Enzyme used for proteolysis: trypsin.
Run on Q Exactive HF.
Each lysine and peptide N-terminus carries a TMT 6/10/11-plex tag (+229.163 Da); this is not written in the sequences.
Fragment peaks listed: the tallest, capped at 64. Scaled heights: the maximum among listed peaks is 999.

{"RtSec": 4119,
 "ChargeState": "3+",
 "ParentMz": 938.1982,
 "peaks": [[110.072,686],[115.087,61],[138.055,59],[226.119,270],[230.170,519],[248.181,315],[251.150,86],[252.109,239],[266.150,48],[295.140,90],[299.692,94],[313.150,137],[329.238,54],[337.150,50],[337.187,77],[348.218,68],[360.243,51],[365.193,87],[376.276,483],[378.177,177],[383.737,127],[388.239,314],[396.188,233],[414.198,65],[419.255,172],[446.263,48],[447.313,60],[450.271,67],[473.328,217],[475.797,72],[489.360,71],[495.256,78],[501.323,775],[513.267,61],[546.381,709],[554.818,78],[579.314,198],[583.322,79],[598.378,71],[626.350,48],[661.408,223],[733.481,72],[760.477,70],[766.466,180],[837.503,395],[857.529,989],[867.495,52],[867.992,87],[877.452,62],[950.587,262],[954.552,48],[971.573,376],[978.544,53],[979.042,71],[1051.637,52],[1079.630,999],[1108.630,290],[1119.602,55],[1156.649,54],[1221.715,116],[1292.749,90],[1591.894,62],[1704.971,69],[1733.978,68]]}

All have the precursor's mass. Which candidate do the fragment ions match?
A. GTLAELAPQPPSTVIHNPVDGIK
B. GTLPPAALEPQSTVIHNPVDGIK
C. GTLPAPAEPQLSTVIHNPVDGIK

GTLPPAALEPQSTVIHNPVDGIK (B).

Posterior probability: 99%
Fragment assignments: imm. H = 110.072, internal PQ = 226.119, tag ion = 230.170, internal IH = 251.150, internal HN = 252.109, internal PPA = 266.150, internal PQS-H2O = 295.140, internal PQS = 313.150, internal PPAA = 337.187, a2 = 360.243, internal IHN = 365.193, y1 = 376.276, b2 = 388.239, internal PQST = 414.198, internal PPAAL = 450.271, a3 = 473.328, y2 = 489.360, b3 = 501.323, internal PQSTV = 513.267, y3 = 546.381, y8++ = 554.818, internal PPAALE = 579.314, b4 = 598.378, internal PQSTVI = 626.350, y4 = 661.408, y5 = 760.477, b6 = 766.466, b7 = 837.503, y6 = 857.529, y14++ = 867.495, y14++ M+1 = 867.992, b8 = 950.587, y7-NH3 = 954.552, y7 = 971.573, b17++ = 978.544, b17++ M+1 = 979.042, a9 = 1051.637, b9 = 1079.630, y8 = 1108.630, y20++ = 1156.649, y9 = 1221.715, b14 = 1591.894, b15 = 1704.971, y14 = 1733.978